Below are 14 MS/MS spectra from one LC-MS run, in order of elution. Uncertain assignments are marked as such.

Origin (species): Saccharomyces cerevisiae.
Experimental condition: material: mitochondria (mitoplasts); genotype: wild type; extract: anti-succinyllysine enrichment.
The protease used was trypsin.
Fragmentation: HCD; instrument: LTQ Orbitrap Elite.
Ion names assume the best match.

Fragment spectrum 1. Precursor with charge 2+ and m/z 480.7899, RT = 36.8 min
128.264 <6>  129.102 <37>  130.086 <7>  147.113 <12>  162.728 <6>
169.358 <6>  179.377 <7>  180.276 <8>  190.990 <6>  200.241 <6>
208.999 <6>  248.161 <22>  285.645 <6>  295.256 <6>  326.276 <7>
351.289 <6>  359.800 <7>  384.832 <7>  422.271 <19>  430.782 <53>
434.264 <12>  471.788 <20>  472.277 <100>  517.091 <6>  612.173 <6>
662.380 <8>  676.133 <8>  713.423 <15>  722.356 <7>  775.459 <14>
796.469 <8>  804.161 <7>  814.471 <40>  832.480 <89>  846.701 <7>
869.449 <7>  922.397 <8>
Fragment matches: 147.11 = y1+, 248.16 = y2+, 434.26 = y4+, 662.38 = y5+, 775.46 = y6+, 832.48 = y7+, 713.42 = b6+, 814.47 = b7+, 129.10 = y1-H2O+, 130.09 = y1-NH3+, 471.79 = prec-H2O++, 472.28 = prec-NH3++
First choice: KGIK[+100.0160]SVTK
Confidence: 95%
Alternative assignments: none
Molecular formula: C42H77N11O14 | Calculated mass: 959.5651 Da | From protein: Serine hydroxymethyltransferase, mitochondrial (SHM1, P37292) | Location: 279-286

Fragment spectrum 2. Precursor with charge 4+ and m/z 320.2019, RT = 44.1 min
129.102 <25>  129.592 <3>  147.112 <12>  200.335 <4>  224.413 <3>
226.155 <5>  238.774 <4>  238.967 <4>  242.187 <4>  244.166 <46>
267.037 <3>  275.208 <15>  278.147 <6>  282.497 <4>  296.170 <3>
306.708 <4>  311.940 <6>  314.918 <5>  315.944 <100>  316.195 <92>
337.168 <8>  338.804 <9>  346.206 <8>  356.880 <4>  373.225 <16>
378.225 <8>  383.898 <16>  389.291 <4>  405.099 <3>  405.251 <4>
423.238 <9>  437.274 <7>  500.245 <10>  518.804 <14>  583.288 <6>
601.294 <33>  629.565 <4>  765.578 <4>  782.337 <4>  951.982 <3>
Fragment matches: 147.11 = y1+, 275.21 = y2+, 373.23 = y6++, 437.27 = y7++, 518.80 = y8++, 346.21 = y8+++, 383.90 = y9+++, 242.19 = b2+, 405.25 = b3+, 129.10 = y1-H2O+, 129.59 = y2-NH3++, 306.71 = y5-H2O++, 315.94 = prec-NH3++++, 316.20 = prec-NH3++++ 13C
First choice: KLYKDEIIKK
Confidence: 90%
Alternative assignments: none
Molecular formula: C60H104N14O16 | Calculated mass: 1276.7755 Da | From protein: Dihydrolipoyllysine-residue succinyltransferase component of 2-oxoglutarate dehydrogenase complex, mitochondrial (KGD2, P19262) | Location: 277-286

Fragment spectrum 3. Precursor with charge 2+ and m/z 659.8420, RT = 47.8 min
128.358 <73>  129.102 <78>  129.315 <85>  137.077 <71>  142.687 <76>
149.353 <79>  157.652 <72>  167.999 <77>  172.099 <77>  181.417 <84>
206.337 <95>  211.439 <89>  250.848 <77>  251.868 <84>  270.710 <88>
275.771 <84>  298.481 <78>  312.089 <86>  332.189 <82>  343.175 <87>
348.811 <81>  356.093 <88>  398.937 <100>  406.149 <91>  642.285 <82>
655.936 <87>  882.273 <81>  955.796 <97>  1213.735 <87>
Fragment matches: no ion series assigned
First choice: no reliable match

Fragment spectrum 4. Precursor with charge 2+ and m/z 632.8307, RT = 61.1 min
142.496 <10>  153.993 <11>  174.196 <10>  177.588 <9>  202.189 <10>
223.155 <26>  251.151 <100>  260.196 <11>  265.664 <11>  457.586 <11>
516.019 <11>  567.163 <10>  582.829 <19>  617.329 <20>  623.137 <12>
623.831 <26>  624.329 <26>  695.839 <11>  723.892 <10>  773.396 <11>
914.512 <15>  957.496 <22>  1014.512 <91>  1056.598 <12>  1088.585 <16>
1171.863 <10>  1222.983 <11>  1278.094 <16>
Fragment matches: 773.40 = y6+, 957.50 = y8+, 1014.51 = y9+, 251.15 = b2+, 223.16 = a2+, 623.83 = prec-H2O++, 624.33 = prec-H2O++ 13C
First choice: HLGPSPSDVK[+100.0160]K
Confidence: 35%
Alternative assignments: HLGPSPSDVKK[+100.0160] (prob. 25%)
The peaks do not settle the modification site.

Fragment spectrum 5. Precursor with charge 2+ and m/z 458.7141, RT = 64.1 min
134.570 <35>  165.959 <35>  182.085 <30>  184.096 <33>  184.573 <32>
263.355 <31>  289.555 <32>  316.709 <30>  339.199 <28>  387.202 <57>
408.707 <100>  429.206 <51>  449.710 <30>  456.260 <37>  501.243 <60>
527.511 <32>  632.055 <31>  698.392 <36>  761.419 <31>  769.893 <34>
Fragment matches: no ion series assigned
First choice: none found

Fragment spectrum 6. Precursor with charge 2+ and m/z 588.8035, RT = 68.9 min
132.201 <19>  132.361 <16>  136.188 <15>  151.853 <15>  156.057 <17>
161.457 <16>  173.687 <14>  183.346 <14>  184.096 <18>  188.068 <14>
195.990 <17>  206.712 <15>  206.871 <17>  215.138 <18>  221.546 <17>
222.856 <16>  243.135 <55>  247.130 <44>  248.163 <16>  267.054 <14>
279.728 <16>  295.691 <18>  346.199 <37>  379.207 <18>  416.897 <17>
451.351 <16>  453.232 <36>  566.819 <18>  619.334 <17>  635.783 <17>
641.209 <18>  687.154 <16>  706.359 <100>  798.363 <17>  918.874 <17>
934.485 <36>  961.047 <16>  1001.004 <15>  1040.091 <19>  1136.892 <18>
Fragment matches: 248.16 = y2+, 619.33 = y5+, 706.36 = y6+, 934.49 = y7+, 243.14 = b2+, 453.23 = b3-H2O+, 798.36 = b6-H2O+, 215.14 = a2+
First choice: ELK[+100.0160]SEEITK
Confidence: 60%
Alternative assignments: none

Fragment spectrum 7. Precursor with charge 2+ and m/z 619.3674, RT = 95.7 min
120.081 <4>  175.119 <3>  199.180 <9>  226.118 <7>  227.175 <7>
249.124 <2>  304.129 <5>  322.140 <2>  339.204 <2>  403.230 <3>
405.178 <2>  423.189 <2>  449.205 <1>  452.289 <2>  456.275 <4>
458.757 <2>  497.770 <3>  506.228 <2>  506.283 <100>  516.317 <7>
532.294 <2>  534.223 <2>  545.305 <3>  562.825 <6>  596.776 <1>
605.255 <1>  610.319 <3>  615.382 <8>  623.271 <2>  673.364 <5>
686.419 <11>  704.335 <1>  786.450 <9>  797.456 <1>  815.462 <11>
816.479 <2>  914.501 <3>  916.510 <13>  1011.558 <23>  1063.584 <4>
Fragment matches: 175.12 = y1+, 403.23 = y2+, 786.45 = y6+, 226.12 = b2+, 339.20 = b3+, 452.29 = b4+
First choice: QPLIKPASK[+100.0160]R
Confidence: 70%
Alternative assignments: none

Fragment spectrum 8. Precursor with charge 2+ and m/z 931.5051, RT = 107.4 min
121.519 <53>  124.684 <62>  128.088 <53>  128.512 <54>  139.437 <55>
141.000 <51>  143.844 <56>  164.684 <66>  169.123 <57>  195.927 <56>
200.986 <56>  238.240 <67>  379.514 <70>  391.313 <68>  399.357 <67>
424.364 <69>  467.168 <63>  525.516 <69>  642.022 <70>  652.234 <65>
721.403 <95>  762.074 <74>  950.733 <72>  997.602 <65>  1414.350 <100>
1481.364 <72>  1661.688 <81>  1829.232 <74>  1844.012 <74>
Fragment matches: no ion series assigned
First choice: no reliable match

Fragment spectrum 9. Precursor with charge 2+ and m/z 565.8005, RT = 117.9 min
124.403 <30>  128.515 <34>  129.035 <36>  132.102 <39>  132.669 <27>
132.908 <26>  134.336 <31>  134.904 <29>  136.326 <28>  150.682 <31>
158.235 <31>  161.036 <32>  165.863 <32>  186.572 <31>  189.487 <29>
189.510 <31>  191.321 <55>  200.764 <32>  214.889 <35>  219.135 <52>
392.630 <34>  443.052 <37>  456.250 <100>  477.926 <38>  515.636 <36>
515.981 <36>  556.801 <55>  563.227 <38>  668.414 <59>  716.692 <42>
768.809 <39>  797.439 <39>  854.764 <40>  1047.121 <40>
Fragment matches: 132.10 = y1+, 219.14 = y2+, 456.25 = b3+, 797.44 = b6+, 556.80 = prec-H2O++
First choice: LNK[+100.0160]VLEDSI
Confidence: 65%
Alternative assignments: none

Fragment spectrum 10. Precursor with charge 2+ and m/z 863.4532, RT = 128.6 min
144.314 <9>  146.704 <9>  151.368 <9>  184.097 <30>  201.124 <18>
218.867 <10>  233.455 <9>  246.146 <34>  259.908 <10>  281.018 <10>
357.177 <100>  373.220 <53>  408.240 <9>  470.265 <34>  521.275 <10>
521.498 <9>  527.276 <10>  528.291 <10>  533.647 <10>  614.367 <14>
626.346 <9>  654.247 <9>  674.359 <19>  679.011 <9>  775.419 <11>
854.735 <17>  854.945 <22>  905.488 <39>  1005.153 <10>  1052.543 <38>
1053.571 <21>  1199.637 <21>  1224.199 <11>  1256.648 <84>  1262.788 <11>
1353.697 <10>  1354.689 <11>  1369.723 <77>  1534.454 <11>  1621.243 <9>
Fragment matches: no ion series assigned
First choice: unassigned

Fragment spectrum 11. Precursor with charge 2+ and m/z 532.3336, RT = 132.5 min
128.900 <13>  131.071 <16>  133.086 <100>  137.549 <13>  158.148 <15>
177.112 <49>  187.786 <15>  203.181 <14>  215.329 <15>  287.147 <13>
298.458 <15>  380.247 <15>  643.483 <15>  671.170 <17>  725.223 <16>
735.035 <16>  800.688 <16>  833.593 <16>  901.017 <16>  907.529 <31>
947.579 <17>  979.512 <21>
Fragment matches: no ion series assigned
First choice: unidentified

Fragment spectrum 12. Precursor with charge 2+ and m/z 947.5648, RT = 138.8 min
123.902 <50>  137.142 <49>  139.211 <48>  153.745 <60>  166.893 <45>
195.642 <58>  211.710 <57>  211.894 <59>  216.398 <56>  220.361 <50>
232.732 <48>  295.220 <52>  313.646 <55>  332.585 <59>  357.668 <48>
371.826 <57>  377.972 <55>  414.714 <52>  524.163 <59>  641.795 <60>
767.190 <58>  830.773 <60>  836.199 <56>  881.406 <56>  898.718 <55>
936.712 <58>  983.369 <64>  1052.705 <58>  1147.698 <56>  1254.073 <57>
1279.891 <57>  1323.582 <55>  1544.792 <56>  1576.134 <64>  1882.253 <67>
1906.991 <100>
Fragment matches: no ion series assigned
First choice: no reliable match

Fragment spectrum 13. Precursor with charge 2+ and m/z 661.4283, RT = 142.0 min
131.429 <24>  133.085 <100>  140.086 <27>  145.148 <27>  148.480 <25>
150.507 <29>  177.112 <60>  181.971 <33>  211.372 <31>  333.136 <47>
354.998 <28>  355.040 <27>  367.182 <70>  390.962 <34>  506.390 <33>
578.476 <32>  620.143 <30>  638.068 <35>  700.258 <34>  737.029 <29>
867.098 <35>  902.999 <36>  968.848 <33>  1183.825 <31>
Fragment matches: no ion series assigned
First choice: no confident match

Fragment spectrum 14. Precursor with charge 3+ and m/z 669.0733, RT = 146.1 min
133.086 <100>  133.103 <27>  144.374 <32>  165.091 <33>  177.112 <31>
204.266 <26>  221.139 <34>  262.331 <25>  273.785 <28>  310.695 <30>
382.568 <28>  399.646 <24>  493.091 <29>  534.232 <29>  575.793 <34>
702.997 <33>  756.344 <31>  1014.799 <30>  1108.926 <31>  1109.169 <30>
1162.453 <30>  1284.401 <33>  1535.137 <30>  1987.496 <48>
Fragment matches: no ion series assigned
First choice: no peptide assigned